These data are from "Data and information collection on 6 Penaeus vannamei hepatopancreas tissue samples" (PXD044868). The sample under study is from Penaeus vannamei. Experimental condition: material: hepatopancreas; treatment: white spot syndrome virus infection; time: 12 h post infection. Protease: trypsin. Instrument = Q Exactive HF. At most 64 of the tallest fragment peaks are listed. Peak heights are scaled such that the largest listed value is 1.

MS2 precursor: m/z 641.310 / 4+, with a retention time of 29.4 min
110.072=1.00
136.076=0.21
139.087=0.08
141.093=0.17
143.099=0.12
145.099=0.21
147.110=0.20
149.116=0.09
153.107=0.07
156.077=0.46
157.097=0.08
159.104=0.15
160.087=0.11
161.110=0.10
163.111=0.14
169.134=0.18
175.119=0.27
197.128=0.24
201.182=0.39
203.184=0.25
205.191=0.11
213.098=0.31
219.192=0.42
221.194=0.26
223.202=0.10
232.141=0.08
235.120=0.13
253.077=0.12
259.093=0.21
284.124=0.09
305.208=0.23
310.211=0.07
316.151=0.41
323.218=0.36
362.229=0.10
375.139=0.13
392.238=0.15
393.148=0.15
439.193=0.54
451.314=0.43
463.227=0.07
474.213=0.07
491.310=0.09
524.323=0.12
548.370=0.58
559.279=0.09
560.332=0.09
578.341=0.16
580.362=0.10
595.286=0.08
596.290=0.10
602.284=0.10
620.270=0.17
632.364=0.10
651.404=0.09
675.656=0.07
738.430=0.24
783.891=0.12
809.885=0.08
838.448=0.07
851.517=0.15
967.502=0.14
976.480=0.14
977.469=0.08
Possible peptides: {"[iTRAQ8plex]-SVSPYEHPHLDHTYGVPEGH": "very high, 99%"}
Modified residues: an iTRAQ 8-plex tag on the N-terminus
Molecular formula: C108[13C]7H164N31[15N]O35
Share of listed intensity explained: 32%
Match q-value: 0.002
Source protein: MAM and LDL-receptor class A domain-containing protein 1 (C7M84_003985, A0A3R7P772)
Protein positions: 161-180
Neutral mass: 2561.211 Da
Order not shown by the fragments: P4-Y5, H7-D11, H12-Y14, P17-E18
What each peak is:
  110.072 immonium H
  136.076 immonium Y
  156.077 y1+
  213.098 y2+
  284.124 PEG internal
  305.208 intact tag
  392.238 b1+
  439.193 y4+
  463.227 PHLD internal
  491.310 b2+
  560.332 b3-H2O+
  578.341 b3+
  595.286 y6+
  675.656 b15+++
  783.891 b11++
  838.448 b5+
  967.502 b6+